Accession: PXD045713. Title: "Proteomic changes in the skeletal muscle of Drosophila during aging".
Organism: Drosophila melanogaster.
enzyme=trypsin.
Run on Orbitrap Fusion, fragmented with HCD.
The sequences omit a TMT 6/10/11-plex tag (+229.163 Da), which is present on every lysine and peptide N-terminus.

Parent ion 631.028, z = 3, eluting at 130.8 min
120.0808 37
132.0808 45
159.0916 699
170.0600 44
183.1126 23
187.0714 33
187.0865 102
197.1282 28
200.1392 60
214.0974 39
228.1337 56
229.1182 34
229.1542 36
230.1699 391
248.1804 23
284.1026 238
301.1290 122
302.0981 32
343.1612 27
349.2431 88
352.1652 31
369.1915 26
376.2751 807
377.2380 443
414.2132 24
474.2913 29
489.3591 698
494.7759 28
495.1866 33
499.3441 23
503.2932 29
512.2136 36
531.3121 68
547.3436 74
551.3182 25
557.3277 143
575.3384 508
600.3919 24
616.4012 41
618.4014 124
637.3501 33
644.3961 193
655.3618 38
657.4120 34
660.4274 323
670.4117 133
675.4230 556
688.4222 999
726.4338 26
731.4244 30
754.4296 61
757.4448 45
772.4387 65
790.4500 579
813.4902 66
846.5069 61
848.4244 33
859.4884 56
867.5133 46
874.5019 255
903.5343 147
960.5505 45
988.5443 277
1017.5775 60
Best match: FPTIWNLDGELK
How sure: 99%
Modifications: only the fixed ones | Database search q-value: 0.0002 | Taxon: Drosophila melanogaster | Measured neutral mass: 1890.062 Da | Stretches of unproven order: none
Peak identities:
120.0808: Imm-F
159.0916: Imm-W
187.0714: int(GE)
200.1392: int(NL-CO)
228.1337: int(NL)
229.1182: int(LD)
230.1699: intact tag
301.1290: int(WN)
302.0981: int(DGE)
343.1612: int(NLD)
349.2431: a1
376.2751: y1
377.2380: b1
414.2132: int(IWN)
474.2913: b2
489.3591: y2
547.3436: a3
557.3277: b3-H2O
575.3384: b3
600.3919: y3-H2O
618.4014: y3
657.4120: y4-H2O
660.4274: a4
670.4117: b4-H2O
675.4230: y4
688.4222: b4
772.4387: y5-H2O
790.4500: y5
846.5069: a5
874.5019: b5
903.5343: y6
960.5505: a6
988.5443: b6
1017.5775: y7